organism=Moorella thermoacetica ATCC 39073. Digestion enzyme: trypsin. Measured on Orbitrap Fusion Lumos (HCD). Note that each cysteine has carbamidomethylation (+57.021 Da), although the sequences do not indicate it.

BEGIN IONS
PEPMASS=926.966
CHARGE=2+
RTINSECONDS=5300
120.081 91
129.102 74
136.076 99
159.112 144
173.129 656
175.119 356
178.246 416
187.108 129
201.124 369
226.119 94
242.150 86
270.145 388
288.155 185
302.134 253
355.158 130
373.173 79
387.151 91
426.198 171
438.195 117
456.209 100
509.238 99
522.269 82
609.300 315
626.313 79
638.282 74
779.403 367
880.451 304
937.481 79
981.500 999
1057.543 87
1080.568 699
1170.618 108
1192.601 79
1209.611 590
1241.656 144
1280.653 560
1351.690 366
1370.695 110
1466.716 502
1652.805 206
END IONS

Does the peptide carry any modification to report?
No modifications to list.

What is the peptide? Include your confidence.
TVSVDAAEVTTGISAFER [very high]

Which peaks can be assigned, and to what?
m/z 981.500: y9+
m/z 1080.568: y10+
m/z 173.129: a2+
m/z 1209.611: y11+
m/z 1280.653: y12+
m/z 1466.716: y14+
m/z 270.145: b3-H2O+
m/z 201.124: b2+
m/z 779.403: y7+
m/z 1351.690: y13+
m/z 175.119: y1+
m/z 609.300: y5+
m/z 880.451: y8+
m/z 302.134: internal SVD
m/z 1652.805: y16+
m/z 288.155: b3+
m/z 159.112: internal VS-CO
m/z 187.108: internal VS
m/z 387.151: internal DAAE
m/z 120.081: immonium F
m/z 522.269: y4+
m/z 373.173: internal SVDA
m/z 626.313: b7-H2O+

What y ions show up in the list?
y1, y4, y5, y7, y8, y9, y10, y11, y12, y13, y14 and y16.

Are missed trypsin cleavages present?
No.

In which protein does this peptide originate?
Riboflavin biosynthesis protein RibBA (ribBA, Q2RK05), residues 90 to 107; it is shared, with other genes numbering 1.